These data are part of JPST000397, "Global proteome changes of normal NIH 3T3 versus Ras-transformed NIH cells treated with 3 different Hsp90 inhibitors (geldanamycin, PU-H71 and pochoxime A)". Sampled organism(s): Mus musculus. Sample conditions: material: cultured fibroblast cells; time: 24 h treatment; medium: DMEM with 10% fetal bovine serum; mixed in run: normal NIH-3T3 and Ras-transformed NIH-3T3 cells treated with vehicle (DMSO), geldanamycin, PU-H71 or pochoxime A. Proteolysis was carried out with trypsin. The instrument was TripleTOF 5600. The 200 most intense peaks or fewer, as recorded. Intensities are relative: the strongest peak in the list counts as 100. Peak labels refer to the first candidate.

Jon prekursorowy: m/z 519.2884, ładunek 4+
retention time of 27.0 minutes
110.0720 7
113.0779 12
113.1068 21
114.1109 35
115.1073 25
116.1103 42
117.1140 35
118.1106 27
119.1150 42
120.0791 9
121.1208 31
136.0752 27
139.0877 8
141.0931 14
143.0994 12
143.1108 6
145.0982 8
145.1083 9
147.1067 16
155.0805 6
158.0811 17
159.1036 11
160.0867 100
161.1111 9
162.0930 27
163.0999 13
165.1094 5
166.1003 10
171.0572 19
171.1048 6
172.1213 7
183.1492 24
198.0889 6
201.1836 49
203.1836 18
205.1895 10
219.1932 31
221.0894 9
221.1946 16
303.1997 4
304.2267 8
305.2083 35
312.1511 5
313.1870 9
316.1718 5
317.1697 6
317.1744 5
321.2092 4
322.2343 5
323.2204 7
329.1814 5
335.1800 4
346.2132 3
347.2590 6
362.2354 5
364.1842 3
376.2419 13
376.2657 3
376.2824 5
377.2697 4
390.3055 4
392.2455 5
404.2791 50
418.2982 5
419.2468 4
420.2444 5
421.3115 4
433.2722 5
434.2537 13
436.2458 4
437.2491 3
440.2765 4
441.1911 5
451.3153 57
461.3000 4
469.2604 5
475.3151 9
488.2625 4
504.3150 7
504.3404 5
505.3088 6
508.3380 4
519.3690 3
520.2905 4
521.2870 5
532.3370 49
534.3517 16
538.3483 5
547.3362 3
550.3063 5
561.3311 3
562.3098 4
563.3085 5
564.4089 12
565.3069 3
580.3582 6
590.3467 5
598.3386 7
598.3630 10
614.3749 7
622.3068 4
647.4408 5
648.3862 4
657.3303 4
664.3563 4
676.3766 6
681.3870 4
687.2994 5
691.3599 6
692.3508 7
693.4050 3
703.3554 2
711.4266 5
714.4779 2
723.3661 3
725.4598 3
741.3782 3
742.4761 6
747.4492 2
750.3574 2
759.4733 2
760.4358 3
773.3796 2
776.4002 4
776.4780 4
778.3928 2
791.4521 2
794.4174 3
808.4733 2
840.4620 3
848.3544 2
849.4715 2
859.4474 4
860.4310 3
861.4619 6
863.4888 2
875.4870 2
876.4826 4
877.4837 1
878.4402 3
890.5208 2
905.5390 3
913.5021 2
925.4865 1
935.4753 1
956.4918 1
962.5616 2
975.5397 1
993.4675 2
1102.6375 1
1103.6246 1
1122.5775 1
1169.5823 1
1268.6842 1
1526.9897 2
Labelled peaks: reporter ion 113.11, reporter ion 114.11, reporter ion 115.11, reporter ion 116.11, reporter ion 117.11, reporter ion 118.11, reporter ion 119.12, reporter ion 121.12, imm Y 136.08, a1 376.28, b1 404.28, y1 451.32, a2 504.34, b2 532.34, y2-CH4SO 534.35, y3-CH4SO 647.44, y3 711.43, a4 714.48, b4-NH3 725.46, b4 742.48, y4-CH4SO 776.48, y4 840.46, y5-CH4SO 890.52, b5 905.54, b6 962.56
Peptide matches: {"[iTRAQ8plex]-VQPIYGGTNEIM[Oxidation]K[iTRAQ8plex]": "secure"}
PTMs: an iTRAQ 8-plex tag on the N-terminus, oxidation on M12 and an iTRAQ 8-plex tag on K13; Share of listed intensity explained: 35%; Cleavages seen: 8 of 12; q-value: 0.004; From protein: Long-chain specific acyl-CoA dehydrogenase, mitochondrial (Acadl, P51174); Position in protein: 407-419; Neutral mass: 2073.124 Da; Residues whose order the peaks leave open: P3-I4, G7-N9, I11-M12